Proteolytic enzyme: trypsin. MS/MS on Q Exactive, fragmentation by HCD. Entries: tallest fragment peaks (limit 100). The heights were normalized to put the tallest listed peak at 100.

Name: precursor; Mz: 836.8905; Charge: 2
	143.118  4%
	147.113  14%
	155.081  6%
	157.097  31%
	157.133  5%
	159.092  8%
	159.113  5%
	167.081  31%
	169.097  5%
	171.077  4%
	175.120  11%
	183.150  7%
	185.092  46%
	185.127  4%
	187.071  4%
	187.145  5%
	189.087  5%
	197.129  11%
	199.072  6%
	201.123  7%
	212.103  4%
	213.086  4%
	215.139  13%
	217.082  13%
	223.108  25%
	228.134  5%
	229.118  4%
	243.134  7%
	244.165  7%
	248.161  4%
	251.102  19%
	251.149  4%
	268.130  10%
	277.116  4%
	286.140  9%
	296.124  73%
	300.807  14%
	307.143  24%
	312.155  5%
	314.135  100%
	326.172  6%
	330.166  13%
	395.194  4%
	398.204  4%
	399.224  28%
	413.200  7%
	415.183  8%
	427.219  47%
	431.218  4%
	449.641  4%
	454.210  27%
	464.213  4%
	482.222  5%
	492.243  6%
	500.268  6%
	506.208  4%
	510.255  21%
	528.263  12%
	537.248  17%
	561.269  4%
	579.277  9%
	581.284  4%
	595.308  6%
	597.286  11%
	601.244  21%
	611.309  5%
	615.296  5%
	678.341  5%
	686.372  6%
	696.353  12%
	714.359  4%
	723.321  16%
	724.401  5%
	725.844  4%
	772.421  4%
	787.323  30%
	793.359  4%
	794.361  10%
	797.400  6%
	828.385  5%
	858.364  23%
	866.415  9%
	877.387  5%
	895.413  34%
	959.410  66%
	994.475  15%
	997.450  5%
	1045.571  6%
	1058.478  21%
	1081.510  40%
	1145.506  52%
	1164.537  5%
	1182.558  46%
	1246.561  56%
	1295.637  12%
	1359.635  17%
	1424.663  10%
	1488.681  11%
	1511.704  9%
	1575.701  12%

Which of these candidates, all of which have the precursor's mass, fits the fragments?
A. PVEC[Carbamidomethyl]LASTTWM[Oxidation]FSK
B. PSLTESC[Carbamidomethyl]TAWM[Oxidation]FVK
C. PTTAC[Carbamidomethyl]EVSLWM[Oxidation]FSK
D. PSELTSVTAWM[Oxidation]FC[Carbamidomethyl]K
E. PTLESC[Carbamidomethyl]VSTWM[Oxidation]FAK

The answer is D, PSELTSVTAWM[Oxidation]FC[Carbamidomethyl]K. Matched b and y ion counts: 4 for A, 10 for B, 2 for C, 19 for D and 4 for E.

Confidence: 0.99
Annotation:
147.113	y1
157.097	a2
159.092	imm(W)
167.081	b2-H2O
171.077	int. TS-H2O
185.092	b2
187.145	int. LT-CO
189.087	int. TS
197.129	int. LT-H2O
199.072	int. SE-H2O
201.123	int. VT
215.139	int. LT
217.082	int. SE
243.134	int. EL
286.140	a3
296.124	b3-H2O
307.143	y2
312.155	int. SEL-H2O
314.135	b3
330.166	int. SEL
399.224	a4
427.219	b4
454.210	y3
500.268	a5
506.208	int. TAWM[Oxidation]
510.255	b5-H2O
528.263	b5
537.248	y4-CH4SO
597.286	b6-H2O
601.244	y4
615.296	b6
686.372	a7
696.353	b7-H2O
714.359	b7
723.321	y5-CH4SO
787.323	y5
794.361	y6-CH4SO
797.400	b8-H2O
828.385	precursor-NH3++
858.364	y6
895.413	y7-CH4SO
959.410	y7
994.475	y8-CH4SO
1058.478	y8
1081.510	y9-CH4SO
1145.506	y9
1182.558	y10-CH4SO
1246.561	y10
1295.637	y11-CH4SO
1359.635	y11
1488.681	y12
1575.701	y13